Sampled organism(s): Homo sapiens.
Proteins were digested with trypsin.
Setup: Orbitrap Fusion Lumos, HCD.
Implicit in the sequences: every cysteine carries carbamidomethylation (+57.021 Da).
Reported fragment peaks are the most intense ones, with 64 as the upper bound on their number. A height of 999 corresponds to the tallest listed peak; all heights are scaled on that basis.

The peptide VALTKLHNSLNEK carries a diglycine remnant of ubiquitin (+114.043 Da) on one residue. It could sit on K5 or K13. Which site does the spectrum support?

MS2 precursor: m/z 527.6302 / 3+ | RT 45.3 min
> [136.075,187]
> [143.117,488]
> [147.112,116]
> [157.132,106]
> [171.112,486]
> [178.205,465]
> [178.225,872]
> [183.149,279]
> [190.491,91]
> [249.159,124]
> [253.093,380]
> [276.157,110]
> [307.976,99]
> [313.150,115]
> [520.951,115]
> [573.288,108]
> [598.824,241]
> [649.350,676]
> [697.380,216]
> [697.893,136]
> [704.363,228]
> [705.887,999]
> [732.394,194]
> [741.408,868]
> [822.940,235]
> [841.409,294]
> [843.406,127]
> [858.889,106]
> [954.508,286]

The site is K5, that is, VALTK(+114.04)LHNSLNEK. ion(s): y1 at 147.112, y7 at 841.409 and y8 at 954.508 | fits: K5 | does not fit: K13.

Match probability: 99%
Identified fragments: a2 = 143.117, y1 = 147.112, b2 = 171.112, y2 = 276.157, y5-NH3 = 573.288, y9^2+ = 598.824, y10^2+ = 649.350, y11-NH3^2+ = 697.380, y6 = 704.363, y11^2+ = 705.887, y12-H2O^2+ = 732.394, y12^2+ = 741.408, y7 = 841.409, y8 = 954.508